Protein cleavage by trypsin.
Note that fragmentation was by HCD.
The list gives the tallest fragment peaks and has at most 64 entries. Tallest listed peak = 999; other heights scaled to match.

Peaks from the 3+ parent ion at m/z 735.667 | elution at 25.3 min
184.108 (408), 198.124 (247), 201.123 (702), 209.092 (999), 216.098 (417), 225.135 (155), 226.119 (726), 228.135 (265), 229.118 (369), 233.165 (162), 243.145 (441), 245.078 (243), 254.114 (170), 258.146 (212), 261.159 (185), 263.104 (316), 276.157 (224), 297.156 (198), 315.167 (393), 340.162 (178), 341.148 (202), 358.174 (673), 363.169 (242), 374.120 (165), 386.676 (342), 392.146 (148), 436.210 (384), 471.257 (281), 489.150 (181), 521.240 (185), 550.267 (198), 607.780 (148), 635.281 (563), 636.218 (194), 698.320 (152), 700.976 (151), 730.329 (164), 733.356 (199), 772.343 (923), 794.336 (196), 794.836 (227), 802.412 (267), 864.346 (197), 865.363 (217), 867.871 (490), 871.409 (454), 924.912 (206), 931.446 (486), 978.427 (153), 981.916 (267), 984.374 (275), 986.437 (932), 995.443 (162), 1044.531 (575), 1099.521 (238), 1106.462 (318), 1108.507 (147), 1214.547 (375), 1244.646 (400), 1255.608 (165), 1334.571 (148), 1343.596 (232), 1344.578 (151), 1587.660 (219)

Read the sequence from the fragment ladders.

The neutral mass calculated from the precursor m/z 735.667 and charge 3+ is 2203.979 Da.

y-ion series, C-terminus onward, starting at 19.018 (water plus a proton):
y2 276.157: +257.139 = maybe E + K, or R + T; order not shown
y4 521.240: +245.083 = maybe M + N; order not shown
y5 635.281: +114.041 = N
y6 772.343: +137.062 = H
y7 871.409: +99.066 = V
y8 986.437: +115.028 = D
y9 1099.521: +113.084 = L/I
y10 1214.547: +115.026 = D
y11 1343.596: +129.049 = E
y13 1587.660: +244.064 = maybe D + E; order not shown
Subtracting the last y ion from MH+: 617.33 = a stretch that the mass alone does not identify

Start at 1.007 (a proton) and follow the b series from the N-terminus:
b2 243.145: +242.138 = maybe E + L/I, or K + N; order not shown
b3 358.174: +115.029 = D
b4 471.257: +113.083 = L/I
b6 733.356: +262.099 = maybe D + F, or M + M; order not shown
b 1106.462: +373.106 = a stretch that the mass alone does not identify
b 1334.571: +228.109 = maybe D + L/I, or E + V, or M + P; order not shown

Between the cleavages of b 471.257 and y 1587.660, by the precursor mass: 147.08 = F
Between the cleavages of b 733.356 and y 1587.660, by the precursor mass: 115.02 = D
Between the cleavages of b 733.356 and y 1343.596, by the precursor mass: 129.04 = E

Putting the steps together: [gap 242.138]DLFDEEDLDVHN[gap 245.083][gap 257.139]. This is not a full sequence. Each L may be isoleucine.

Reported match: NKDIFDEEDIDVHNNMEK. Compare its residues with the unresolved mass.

The gap of 242.138 is NK, calculated 242.138.
The gap of 245.083 is NM, calculated 245.083.
The gap of 257.139 is EK, calculated 257.138.
Calculated mass 2203.969 Da; observed 2203.979 Da.

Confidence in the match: confident, 99%
Peak labels: DI-CO internal 201.123; b2-H2O 225.135; b2-NH3 226.119; DI internal 229.118; IF-CO internal 233.165; b2 243.145; DE internal 245.078; y2-H2O 258.146; IF internal 261.159; FD internal 263.104; y2 276.157; b3-H2O 340.162; b3-NH3 341.148; b3 358.174; DEE internal 374.120; y6^2 386.676; FDE internal 392.146; y7^2 436.210; b4 471.257; DEED internal 489.150; y4 521.240; y9^2 550.267; y10^2 607.780; y5 635.281; b6 733.356; y6 772.343; y13^2 794.336; y13^2 13C 794.836; y14^2 867.871; y7 871.409; y16^2 981.916; y8 986.437; y9 1099.521; b9 1106.462; y10 1214.547; b11 1334.571; y11 1343.596; y13 1587.660